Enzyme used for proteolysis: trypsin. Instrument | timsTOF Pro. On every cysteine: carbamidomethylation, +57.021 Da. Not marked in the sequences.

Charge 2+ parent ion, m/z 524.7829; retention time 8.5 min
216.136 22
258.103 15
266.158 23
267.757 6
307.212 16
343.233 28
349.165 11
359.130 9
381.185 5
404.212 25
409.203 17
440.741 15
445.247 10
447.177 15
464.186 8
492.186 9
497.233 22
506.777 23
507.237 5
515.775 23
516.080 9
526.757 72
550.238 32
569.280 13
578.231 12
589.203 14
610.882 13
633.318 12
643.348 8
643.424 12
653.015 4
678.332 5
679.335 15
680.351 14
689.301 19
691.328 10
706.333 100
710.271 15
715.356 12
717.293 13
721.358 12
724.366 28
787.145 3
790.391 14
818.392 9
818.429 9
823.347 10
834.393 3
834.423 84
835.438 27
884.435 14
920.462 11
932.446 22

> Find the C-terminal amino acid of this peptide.
V, that is, valine.

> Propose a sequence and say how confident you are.
KNYYHKPV
Estimated confidence: strong, 95%

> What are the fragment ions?
y3+: 343.233
b6-NH3++: 409.203
precursor-H2O++: 515.775
b4+: 569.280
internal NYYH: 578.231
y5+: 643.348
a5+: 678.332
b5-NH3+: 689.301
b5+: 706.333
b6+: 834.423
y7+: 920.462